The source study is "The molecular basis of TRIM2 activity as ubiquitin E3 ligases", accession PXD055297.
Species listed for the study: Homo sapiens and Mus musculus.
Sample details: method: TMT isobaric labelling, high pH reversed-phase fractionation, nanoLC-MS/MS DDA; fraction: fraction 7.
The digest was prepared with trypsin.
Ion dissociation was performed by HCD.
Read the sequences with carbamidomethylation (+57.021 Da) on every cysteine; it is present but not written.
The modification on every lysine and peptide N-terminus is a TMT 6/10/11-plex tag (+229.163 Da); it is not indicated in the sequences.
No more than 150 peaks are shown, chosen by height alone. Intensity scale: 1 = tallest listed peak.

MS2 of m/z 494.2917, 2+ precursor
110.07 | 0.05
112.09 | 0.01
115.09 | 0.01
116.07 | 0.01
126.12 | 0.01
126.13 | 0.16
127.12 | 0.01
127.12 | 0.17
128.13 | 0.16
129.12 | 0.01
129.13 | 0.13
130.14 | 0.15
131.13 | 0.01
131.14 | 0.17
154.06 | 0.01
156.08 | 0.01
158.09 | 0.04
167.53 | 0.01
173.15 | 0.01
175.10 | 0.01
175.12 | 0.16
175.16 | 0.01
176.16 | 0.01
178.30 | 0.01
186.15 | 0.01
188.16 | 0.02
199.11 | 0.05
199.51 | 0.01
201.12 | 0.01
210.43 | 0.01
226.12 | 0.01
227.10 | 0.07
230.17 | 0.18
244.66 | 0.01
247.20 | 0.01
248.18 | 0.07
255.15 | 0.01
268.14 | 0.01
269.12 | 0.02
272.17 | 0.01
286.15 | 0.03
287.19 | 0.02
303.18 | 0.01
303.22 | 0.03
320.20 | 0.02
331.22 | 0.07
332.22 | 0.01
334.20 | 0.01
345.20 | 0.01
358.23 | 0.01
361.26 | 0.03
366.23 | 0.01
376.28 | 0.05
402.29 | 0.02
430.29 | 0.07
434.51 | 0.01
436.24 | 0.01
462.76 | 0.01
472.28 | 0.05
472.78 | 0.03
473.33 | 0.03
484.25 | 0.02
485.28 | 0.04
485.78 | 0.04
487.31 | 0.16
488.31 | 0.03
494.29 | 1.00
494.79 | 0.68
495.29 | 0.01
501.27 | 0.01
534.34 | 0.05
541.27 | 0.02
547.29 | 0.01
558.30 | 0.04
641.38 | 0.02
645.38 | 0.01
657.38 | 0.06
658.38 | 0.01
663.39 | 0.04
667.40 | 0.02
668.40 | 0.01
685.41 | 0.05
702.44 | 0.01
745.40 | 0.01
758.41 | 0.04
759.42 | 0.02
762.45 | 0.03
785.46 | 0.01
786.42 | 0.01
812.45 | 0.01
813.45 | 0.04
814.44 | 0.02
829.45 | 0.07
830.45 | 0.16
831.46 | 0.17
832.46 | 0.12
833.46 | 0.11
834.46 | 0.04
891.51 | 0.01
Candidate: TVGPTQR (90%)
Modifications: only the fixed ones | Theoretical neutral mass: 986.5712 Da | Mass error: -2.4 ppm | Share of listed intensity explained: 68% | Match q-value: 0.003 | Observed mass: 986.569 Da | Residues whose order the peaks leave open: P4-T5
Peaks accounted for: 175.12 y1+ +R | 303.18 y2+ +Q | 501.27 y4+ +PT | 558.30 y5+ +G | 657.38 y6+ +V | 331.22 b1+ +T | 430.29 b2+ +V | 487.31 b3+ +G | 685.41 b5+ +PT | 813.45 b6+ +Q | 158.09 y1-NH3+ | 286.15 y2-NH3+ | 484.25 y4-NH3+ | 541.27 y5-NH3+ | 667.40 b5-H2O+ | 303.22 a1+ | 402.29 a2+ | 485.28 parent-H2O++ | 485.78 parent-NH3++ | 494.29 parent++ | 112.09 R-NH3 immonium | 230.17 cleaved tag | 126.12 tag reporter | 126.13 tag reporter | 127.12 tag reporter | 128.13 tag reporter | 129.13 tag reporter | 130.14 tag reporter | 131.14 tag reporter | 332.22 b1+ M+1 | 488.31 b3+ M+1 | 494.79 parent++ M+1 | 495.29 parent++ M+2 | 658.38 y6+ M+1 | 668.40 b5-H2O+ M+1